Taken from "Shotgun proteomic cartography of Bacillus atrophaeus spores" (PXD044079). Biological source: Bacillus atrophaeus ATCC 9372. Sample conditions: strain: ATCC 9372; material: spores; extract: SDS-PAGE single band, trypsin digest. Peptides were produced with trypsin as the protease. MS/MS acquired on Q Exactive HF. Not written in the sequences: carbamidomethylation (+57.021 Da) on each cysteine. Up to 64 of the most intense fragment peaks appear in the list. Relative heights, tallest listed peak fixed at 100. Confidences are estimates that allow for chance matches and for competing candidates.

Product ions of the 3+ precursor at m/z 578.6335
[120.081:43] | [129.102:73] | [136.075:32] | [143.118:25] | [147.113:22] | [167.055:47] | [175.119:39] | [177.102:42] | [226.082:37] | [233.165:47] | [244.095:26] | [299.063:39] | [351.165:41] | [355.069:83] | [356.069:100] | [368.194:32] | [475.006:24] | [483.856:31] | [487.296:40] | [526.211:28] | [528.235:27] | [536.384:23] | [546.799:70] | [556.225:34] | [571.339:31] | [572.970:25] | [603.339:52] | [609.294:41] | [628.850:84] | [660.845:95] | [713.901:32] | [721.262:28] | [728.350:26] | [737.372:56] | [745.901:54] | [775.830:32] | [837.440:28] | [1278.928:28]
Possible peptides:
1) ENGIDLSKDKM[+15.9949]ALQR - fairly high, 90%
Mods: oxidation on M11
Elemental formula: C71H124N22O26S
Theoretical neutral mass: 1732.8778 Da
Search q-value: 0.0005
Source protein: Chaperone protein DnaK (dnaK, A0ABN3ZBE7)
Position in protein: 217-231
Organism: Bacillus atrophaeus
Order not fixed by the main ion series: E1-N2, G3-I4, S7-M11, A12-Q14
Peak labels:
m/z 175.119: y1
m/z 226.082: b2-H2O
m/z 244.095: b2
m/z 487.296: y4
m/z 546.799: y9++
m/z 571.339: y10-CH4SO++
m/z 603.339: y10++
m/z 628.850: y11-CH4SO++
m/z 660.845: y11++
m/z 713.901: y13-CH4SO++
m/z 745.901: y13++